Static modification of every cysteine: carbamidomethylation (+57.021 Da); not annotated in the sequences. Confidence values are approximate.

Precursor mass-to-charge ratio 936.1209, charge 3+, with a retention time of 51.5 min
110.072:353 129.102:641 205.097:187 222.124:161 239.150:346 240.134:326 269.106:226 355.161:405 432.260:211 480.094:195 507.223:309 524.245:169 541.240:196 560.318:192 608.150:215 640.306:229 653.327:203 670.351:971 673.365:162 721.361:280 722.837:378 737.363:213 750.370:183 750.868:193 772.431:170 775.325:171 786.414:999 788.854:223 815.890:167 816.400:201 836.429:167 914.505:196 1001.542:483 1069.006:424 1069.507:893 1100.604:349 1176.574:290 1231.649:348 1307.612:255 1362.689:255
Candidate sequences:
* KQLGQDPFFDMHMMVSKPEQWVK (very strong)
Modified residues: none
Monoisotopic mass: 2805.3441 Da
Precursor mass error: -1.1 ppm
Cleavages seen: 11 of 22
Measured neutral mass: 2805.341 Da
Order not shown by the fragments: K1-D6, P7-D10, P18-E19, W21-K23
Marked peaks: imm(H) = 110.072, y1-H2O = 129.102, b2-H2O = 239.150, b2-NH3 = 240.134, internal MH = 269.106, internal PEQ = 355.161, y3 = 432.260, internal DPFF = 507.223, internal PEQW = 541.240, y4 = 560.318, internal PEQWV = 640.306, b6-NH3 = 653.327, b6 = 670.351, b12 2+ = 722.837, internal PFFDMH = 775.325, y6 = 786.414, y7 = 914.505, y8 = 1001.542, y17 2+ = 1069.006, y17 2+ isotope = 1069.507, y9 = 1100.604, b10 = 1176.574, y10 = 1231.649, b11 = 1307.612, y11 = 1362.689

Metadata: The sample is from Homo sapiens. The digestion used trypsin. These are HCD spectra.